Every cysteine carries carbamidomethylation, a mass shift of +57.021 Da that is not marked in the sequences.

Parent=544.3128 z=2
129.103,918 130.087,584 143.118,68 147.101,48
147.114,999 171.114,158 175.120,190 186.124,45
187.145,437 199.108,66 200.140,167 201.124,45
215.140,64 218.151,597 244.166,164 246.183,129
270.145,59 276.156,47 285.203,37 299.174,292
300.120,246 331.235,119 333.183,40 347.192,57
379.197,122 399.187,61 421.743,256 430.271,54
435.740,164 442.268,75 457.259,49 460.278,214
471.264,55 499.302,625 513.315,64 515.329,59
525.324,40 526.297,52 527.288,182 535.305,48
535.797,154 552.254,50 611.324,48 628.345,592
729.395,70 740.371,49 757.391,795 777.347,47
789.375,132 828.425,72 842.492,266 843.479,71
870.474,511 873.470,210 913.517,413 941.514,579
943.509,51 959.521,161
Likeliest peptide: KRVEDELAK
How sure: 99%
PTMs: none
Elemental formula: C46H82N14O16
Intensity explained: 63%
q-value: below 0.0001
Annotation: 129.103 -> y1-H2O, 130.087 -> y1-NH3, 147.114 -> y1, 200.140 -> y2-H2O, 201.124 -> y2-NH3, 218.151 -> y2, 285.203 -> b2, 331.235 -> y3, 379.197 -> b6(2+), 435.740 -> b7(2+), 442.268 -> y4-H2O, 460.278 -> y4, 471.264 -> b8(2+), 513.315 -> b4, 535.305 -> precursor-H2O(2+), 535.797 -> precursor-NH3(2+), 611.324 -> b5-NH3, 628.345 -> b5, 729.395 -> a6, 740.371 -> b6-NH3, 757.391 -> b6, 870.474 -> b7, 913.517 -> a8, 941.514 -> b8, 959.521 -> y8

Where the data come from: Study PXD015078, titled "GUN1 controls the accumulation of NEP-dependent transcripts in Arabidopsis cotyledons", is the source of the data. The sample comes from Arabidopsis thaliana. Sample conditions: strain: Col-0; genotype: wild type; material: seedlings (cotyledons); treatment: lincomycin; time: 6 days after sowing; extract: soluble protein fraction. The sample was digested using trypsin. The peptides were measured on Q Exactive.